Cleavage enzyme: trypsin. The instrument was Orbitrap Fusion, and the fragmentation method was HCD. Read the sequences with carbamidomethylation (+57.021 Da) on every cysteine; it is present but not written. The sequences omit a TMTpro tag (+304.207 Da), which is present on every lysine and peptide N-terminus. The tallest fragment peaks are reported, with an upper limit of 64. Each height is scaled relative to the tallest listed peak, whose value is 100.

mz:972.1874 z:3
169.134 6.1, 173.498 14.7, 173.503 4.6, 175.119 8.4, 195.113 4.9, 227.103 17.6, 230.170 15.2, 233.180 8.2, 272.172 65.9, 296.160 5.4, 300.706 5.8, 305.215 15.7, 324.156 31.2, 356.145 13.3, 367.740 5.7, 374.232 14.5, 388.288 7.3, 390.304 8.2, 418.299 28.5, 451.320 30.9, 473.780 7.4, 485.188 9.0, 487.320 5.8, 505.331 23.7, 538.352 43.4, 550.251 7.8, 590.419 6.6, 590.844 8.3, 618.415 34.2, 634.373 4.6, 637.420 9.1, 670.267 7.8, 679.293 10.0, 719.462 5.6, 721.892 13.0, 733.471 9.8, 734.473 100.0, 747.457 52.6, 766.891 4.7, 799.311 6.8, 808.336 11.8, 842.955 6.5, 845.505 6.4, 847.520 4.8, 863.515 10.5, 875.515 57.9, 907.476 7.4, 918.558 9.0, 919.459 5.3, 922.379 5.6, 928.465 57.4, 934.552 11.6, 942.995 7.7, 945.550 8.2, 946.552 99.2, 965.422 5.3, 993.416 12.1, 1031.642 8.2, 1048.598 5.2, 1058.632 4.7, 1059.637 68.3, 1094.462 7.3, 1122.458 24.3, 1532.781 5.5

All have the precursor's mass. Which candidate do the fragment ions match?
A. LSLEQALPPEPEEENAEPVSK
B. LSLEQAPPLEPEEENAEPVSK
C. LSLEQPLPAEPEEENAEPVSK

Best fit: A

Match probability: 0.99
Annotation:
- y1, 451.320
- y2, 538.352
- y3, 637.420
- y4, 734.473
- y4^2+, 367.740
- y5, 863.515
- y6, 934.552
- y7, 1048.598
- y11, 1532.781
- y11^2+, 766.891
- y14^2+, 928.465
- b1, 418.299
- b2, 505.331
- b3, 618.415
- b4, 747.457
- b5, 875.515
- b6, 946.552
- b7, 1059.637
- y5-H2O, 845.505
- y14-H2O^2+, 919.459
- b2-H2O, 487.320
- a1, 390.304
- a3, 590.419
- a4, 719.462
- a5, 847.520
- a6, 918.558
- a7, 1031.642
- int(PP), 195.113
- int(PE), 227.103
- int(PPE), 324.156
- int(EPE), 356.145
- int(EPEE), 485.188
- int(PPEPE), 550.251
- int(PEEENA), 670.267
- int(PPEPEE), 679.293
- intact tag, 305.215